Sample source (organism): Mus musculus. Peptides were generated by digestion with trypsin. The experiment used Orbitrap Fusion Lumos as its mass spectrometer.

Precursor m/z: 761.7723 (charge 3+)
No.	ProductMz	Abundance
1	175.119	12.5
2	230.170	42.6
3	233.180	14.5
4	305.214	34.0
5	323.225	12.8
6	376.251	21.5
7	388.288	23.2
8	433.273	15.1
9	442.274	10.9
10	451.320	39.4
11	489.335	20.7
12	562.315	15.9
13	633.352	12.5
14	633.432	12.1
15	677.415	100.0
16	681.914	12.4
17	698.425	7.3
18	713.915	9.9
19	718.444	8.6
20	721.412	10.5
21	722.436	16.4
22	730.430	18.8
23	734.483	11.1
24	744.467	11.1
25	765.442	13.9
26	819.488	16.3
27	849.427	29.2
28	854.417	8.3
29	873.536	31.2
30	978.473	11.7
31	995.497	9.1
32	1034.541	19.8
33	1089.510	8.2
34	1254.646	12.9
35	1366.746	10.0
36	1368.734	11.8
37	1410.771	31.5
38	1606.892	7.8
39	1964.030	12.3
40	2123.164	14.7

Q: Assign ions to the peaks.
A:
y1	451.320
y3	677.415
y5	873.536
b1	433.273
b2	562.315
b3	633.352
b5	849.427
b6	978.473
b7	1410.771
b9	1606.892
cleaved tag	305.214

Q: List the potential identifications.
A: [TMTpro]-QEATDEK[TMTpro]PVPEK[TMTpro] (0.99)

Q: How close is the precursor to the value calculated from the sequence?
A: Compared with the calculated m/z (761.7719), the error amounts to +0.5 ppm.

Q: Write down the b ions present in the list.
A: b1, b2, b3, b5, b6, b7 and b9.

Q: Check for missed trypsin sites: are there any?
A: None.